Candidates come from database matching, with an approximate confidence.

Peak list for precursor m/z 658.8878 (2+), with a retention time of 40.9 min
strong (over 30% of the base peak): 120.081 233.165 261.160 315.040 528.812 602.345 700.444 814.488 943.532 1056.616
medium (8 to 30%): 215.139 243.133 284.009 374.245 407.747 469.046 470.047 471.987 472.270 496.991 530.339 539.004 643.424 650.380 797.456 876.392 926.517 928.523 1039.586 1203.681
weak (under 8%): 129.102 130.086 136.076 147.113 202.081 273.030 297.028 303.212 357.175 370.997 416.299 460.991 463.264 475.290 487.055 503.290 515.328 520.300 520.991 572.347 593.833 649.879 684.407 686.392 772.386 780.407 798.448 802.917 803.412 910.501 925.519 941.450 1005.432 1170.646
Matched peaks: 120.081 = F immonium | 129.102 = y1-H2O | 130.086 = y1-NH3 | 147.113 = y1 | 215.139 = int. LE-CO | 233.165 = a2 | 243.133 = int. LE | 261.160 = b2 | 303.212 = y2 | 357.175 = int. LEN | 374.245 = b3 | 407.747 = y7(2+) | 416.299 = y3 | 463.264 = y8-H2O(2+) | 472.270 = y8(2+) | 475.290 = a4 | 503.290 = b4 | 520.300 = y9-NH3(2+) | 528.812 = y9(2+) | 530.339 = y4 | 593.833 = y10-NH3(2+) | 602.345 = y10(2+) | 643.424 = y5 | 649.879 = p-H2O(2+) | 650.380 = p-NH3(2+) | 700.444 = y6 | 797.456 = y7-NH3 | 814.488 = y7 | 925.519 = y8-H2O | 943.532 = y8 | 1039.586 = y9-NH3 | 1056.616 = y9 | 1203.681 = y10
Candidate sequences:
1. LFLENGLNLRK | very strong, 99%
Modifications: none; Organism: Homo sapiens; Stretches of unproven order: none

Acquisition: Species: Homo sapiens. Cleaved with trypsin. Precursor fragmentation: HCD.